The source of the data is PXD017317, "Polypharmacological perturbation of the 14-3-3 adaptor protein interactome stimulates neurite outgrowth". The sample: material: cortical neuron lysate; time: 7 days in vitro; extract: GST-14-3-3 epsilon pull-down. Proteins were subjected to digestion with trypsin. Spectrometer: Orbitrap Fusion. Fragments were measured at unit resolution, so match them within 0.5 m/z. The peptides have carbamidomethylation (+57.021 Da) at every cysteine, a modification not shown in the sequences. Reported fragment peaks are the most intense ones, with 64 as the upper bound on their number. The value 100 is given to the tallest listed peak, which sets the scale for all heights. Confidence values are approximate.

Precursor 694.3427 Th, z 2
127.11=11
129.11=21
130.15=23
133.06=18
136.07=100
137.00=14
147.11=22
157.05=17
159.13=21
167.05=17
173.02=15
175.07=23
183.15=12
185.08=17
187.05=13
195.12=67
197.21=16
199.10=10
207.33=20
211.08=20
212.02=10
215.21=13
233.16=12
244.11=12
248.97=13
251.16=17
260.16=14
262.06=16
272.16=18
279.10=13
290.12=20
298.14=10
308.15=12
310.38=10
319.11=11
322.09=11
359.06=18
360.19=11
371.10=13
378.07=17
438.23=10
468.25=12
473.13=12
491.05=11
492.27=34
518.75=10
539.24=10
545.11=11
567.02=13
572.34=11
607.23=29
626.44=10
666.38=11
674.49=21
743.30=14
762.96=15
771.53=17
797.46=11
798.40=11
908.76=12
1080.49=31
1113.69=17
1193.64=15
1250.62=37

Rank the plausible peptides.
HGICVVDDFLGR
Confidence: 99%

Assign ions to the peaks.
m/z 157.05: y(1)-18
m/z 167.05: a(2)
m/z 175.07: y(1)
m/z 195.12: b(2)
m/z 290.12: b(3)-18
m/z 308.15: b(3)
m/z 468.25: b(4)
m/z 492.27: y(4)
m/z 539.24: a(5)
m/z 607.23: y(5)
m/z 666.38: b(6)
m/z 1080.49: y(9)
m/z 1193.64: y(10)
m/z 1250.62: y(11)